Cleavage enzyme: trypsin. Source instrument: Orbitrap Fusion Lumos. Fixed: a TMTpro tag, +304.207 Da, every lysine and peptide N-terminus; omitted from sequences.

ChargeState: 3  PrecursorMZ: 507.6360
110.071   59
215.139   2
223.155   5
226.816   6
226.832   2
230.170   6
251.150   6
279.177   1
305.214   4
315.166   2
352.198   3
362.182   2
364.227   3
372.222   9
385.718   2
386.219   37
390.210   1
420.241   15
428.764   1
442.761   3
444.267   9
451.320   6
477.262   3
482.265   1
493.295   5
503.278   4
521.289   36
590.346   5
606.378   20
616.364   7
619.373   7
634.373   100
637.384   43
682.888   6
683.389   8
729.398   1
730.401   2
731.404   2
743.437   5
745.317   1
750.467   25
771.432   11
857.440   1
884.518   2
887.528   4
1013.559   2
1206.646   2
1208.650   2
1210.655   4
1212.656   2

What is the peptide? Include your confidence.
- DTLHLEGK (confidence 99%)

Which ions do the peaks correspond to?
b3 (634.373); imm(H) (110.071); y3 (637.384); b4^2 (386.219); b2 (521.289); y4 (750.467); a3 (606.378); b1 (420.241); b4 (771.432); y5^2 (444.267); y3-H2O (619.373); b3-H2O (616.364); LH internal (251.150); y1 (451.320); a2 (493.295); a4 (743.437); LH-CO internal (223.155); b2-H2O (503.278); y5 (887.528); whole tag (305.214); b5^2 (442.761); TLH internal (352.198); b5 (884.518); TL internal (215.139); b6 (1013.559)

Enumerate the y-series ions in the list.
y1, y3, y4 and y5.